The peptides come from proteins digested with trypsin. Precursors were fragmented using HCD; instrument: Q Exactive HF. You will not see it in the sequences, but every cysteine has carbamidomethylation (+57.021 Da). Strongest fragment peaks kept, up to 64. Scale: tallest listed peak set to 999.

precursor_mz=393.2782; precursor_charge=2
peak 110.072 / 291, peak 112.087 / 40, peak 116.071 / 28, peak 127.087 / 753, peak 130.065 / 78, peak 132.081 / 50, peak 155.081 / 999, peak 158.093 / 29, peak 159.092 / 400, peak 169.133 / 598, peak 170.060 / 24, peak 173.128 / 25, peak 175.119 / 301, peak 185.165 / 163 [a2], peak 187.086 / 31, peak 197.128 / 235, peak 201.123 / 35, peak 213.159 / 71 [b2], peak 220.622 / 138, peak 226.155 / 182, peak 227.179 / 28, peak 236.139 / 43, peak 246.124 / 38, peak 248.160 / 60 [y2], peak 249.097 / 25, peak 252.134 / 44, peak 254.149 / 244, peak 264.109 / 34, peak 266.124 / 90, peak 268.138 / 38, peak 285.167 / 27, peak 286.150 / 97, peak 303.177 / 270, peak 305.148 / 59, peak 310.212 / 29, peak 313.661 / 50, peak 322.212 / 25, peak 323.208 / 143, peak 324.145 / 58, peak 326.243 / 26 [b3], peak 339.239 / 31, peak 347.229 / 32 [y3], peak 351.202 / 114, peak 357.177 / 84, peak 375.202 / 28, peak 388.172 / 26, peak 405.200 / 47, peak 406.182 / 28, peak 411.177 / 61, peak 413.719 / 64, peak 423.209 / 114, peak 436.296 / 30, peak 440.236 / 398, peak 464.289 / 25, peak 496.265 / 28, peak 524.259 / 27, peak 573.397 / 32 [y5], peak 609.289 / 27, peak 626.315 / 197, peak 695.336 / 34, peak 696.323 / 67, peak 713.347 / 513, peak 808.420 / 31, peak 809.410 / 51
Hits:
1) IVILVTK - 85%
2) anything else - 15%
Explained intensity: 5% | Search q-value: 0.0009 | Observed mass: 784.542 Da | Order not fixed by the main ion series: I1-V2, T6-K7